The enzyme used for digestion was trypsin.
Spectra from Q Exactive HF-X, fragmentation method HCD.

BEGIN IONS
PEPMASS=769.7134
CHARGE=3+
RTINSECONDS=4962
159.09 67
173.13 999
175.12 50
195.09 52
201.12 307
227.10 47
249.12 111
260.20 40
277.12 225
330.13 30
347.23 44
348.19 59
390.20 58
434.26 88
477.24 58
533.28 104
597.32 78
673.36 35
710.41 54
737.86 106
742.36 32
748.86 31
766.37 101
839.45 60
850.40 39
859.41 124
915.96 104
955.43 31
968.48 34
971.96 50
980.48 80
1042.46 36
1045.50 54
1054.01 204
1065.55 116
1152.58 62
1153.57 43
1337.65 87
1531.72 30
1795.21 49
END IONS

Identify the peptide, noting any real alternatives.
SIFELWGHGQSPEELYSSLK
Est. probability: 99%

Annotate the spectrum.
260.20 is y2, 347.23 is y3, 434.26 is y4, 597.32 is y5, 710.41 is y6, 839.45 is y7, 1065.55 is y9, 533.28 is y9++, 1152.58 is y10, 1337.65 is y12, 737.86 is y13++, 766.37 is y14++, 859.41 is y15++, 915.96 is y16++, 980.48 is y17++, 1054.01 is y18++, 201.12 is b2, 348.19 is b3, 477.24 is b4, 850.40 is y15-H2O++, 1045.50 is y18-NH3++, 971.96 is b17-H2O++, 173.13 is a2, 195.09 is internal-GH, 227.10 is internal-PE, 249.12 is internal-FE-CO, 277.12 is internal-FE, 390.20 is internal-IFE, 159.09 is imm. W

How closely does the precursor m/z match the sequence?
Error in ppm: -1.5 (calculated m/z 769.7146).